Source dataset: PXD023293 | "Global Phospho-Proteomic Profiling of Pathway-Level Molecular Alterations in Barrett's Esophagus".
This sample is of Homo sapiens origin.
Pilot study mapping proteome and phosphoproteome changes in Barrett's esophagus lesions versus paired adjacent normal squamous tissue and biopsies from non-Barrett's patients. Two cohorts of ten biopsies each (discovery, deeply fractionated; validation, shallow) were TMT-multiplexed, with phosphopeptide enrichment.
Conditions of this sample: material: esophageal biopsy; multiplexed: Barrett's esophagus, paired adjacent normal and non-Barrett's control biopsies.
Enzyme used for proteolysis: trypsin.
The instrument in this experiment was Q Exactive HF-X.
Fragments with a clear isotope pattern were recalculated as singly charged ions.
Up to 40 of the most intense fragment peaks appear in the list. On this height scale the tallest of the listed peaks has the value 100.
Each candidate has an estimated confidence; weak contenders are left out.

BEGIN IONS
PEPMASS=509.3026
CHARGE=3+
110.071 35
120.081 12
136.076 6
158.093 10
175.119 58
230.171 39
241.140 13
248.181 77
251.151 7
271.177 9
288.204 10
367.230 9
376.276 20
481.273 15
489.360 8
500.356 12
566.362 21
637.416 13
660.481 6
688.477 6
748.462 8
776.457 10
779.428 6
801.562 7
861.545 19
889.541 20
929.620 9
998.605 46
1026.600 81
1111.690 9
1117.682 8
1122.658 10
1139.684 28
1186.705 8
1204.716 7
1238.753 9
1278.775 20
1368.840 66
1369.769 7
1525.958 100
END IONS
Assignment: (+229.16)-K(+229.16)TIQMGSFR, 99%
Mods: a TMT 6/10/11-plex tag on the N-terminus and a TMT 6/10/11-plex tag on K1; Monoisotopic mass: 1524.8852 Da; Share of listed intensity explained: 20%; Bond coverage: 6 of 8; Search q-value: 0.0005; Protein: Protein canopy homolog 2 (CNPY2, Q9Y2B0); Protein positions: 49-57; Species: Homo sapiens; Neutral mass: 1524.886 Da
Identified fragments: 120.081 -> imm(F) | 158.093 -> y1-NH3 | 175.119 -> y1 | 230.171 -> cleaved tag | 660.481 -> a2 | 688.477 -> b2 | 801.562 -> b3 | 929.620 -> b4 | 1117.682 -> b6 | 1186.705 -> b7-H2O | 1204.716 -> b7